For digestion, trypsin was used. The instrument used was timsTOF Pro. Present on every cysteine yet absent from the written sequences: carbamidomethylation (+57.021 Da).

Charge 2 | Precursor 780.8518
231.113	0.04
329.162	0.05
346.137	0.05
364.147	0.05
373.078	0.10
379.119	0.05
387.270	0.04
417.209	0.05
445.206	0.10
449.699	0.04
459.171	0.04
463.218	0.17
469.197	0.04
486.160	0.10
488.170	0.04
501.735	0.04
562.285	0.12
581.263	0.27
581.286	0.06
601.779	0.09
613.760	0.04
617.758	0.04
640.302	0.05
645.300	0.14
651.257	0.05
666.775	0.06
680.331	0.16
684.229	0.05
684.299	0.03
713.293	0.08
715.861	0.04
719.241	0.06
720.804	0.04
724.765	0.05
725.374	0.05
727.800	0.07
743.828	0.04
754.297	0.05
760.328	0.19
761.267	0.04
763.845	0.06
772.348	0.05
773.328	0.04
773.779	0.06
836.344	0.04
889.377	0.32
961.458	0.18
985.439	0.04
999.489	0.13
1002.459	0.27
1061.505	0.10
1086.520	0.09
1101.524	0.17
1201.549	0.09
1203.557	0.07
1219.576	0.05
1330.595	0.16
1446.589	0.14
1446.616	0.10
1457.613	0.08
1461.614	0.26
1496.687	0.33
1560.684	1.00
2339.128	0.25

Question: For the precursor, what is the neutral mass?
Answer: 1559.689 Da, found by subtracting 1.00728 from the m/z and multiplying the difference by 2.

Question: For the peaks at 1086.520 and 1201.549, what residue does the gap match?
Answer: The separation is 115.029, consistent with aspartate (D) at residue mass 115.027.

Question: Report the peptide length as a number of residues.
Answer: Number of residues: 13.

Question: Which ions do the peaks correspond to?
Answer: 581.263 (y4) | 680.331 (y5 +V) | 999.489 (y8 +GYV) | 1086.520 (y9 +S) | 1201.549 (y10 +D) | 1330.595 (y11 +E) | 1461.614 (y12 +M) | 231.113 (b2 +VM) | 463.218 (y7-NH3^2+) | 772.348 (prec-NH3^2+) | 1560.684 (prec)

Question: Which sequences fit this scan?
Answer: VMEDSGYVVYENR [99%]

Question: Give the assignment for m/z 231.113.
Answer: m/z 231.113 is b2: the first 2 residues (VM), charge 1+.

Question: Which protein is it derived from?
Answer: Zona pellucida sperm-binding protein 4 (LOC113088791, A0A6P6NSR7, Carassius auratus), residues 425 to 437; number of other genes with the same peptide: 43.

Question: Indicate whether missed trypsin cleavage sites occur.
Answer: Zero.